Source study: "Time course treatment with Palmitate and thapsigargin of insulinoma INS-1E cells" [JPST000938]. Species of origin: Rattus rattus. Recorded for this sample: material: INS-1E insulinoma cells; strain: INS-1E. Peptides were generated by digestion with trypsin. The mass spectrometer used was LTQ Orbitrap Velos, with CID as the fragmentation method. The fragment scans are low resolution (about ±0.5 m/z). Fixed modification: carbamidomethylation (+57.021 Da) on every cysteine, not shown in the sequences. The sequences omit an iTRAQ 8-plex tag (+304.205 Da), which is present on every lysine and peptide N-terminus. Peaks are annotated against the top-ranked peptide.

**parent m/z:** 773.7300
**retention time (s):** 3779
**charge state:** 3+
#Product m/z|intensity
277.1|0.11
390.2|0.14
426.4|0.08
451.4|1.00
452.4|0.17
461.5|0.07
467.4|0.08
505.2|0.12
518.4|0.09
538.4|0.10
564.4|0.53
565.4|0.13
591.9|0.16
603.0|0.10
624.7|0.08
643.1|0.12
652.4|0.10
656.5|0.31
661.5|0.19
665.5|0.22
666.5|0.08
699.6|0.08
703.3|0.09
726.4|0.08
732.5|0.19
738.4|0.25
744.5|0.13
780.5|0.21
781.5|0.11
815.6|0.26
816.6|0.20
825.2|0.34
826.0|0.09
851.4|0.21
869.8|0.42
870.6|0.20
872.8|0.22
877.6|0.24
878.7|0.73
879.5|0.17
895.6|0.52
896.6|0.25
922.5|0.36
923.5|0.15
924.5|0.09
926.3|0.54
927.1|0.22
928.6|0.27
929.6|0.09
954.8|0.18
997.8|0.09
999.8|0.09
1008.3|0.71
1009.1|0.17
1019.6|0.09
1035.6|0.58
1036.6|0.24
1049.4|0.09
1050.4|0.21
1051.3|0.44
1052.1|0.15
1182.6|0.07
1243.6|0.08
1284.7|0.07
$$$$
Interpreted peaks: -
Leading candidate: no peptide assigned
Measured neutral mass: 2318.168 Da